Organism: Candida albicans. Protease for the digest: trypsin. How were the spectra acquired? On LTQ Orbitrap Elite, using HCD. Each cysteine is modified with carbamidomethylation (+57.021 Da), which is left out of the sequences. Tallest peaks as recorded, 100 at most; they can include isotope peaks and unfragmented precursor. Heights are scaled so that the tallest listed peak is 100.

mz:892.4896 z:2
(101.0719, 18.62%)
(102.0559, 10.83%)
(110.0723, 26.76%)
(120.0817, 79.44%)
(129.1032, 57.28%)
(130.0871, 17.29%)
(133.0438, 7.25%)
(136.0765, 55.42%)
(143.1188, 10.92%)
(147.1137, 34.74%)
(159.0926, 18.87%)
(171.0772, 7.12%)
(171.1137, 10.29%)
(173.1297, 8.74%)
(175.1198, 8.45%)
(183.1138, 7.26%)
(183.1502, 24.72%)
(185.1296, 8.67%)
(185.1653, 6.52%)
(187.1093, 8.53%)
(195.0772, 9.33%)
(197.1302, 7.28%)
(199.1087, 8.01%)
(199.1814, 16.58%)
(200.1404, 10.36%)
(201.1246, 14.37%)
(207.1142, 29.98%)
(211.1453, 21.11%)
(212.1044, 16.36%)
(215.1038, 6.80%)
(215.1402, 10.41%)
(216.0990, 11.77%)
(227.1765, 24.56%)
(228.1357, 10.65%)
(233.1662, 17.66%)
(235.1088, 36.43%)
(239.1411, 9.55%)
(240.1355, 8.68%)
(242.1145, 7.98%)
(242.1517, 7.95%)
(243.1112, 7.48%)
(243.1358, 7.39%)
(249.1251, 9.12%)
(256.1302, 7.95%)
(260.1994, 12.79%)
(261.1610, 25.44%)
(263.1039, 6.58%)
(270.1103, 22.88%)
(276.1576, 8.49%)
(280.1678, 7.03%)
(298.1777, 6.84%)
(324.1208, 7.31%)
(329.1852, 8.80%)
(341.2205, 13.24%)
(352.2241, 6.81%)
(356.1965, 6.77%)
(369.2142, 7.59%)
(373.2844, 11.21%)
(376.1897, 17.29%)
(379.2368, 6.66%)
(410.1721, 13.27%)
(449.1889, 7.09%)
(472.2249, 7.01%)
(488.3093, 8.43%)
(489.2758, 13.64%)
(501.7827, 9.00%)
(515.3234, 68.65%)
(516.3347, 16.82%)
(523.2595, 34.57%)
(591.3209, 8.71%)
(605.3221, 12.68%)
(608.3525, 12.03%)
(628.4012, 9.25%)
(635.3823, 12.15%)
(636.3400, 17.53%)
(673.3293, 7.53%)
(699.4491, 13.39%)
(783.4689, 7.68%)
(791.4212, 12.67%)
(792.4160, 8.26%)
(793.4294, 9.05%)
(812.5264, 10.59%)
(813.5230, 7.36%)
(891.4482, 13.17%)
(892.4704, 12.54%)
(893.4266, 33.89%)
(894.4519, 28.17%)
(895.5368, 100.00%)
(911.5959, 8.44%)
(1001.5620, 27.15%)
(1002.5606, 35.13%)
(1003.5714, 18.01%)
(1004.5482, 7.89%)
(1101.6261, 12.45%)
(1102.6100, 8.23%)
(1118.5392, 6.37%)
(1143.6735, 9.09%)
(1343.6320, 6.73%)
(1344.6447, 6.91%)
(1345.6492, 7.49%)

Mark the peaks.
120.0817 (immonium F), 515.3234 (y5), 129.1032 (y1-H2O), 136.0765 (immonium Y), 235.1088 (b2), 147.1137 (y1), 207.1142 (a2), 130.0871 (y1-NH3), 699.4491 (y7), 260.1994 (y2), 812.5264 (y8), 628.4012 (y6), 1143.6735 (y11), 911.5959 (y9), 256.1302 (int(PTG)), 369.2142 (int(IPTG)), 813.5230 (y8 M+1)

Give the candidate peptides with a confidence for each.
AYFTSATMVIAIPTGIK
Confidence: 0.99

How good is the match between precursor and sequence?
The theoretical value, m/z 892.4868, yields a relative error of +3.2 ppm.

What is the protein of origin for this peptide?
Cytochrome c oxidase subunit 1 (COX1, P0C8K9), residues 305 to 321.

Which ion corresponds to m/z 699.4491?
Ion y7 is the peak at m/z 699.4491: the last 7 residues (AIPTGIK), charge 1+.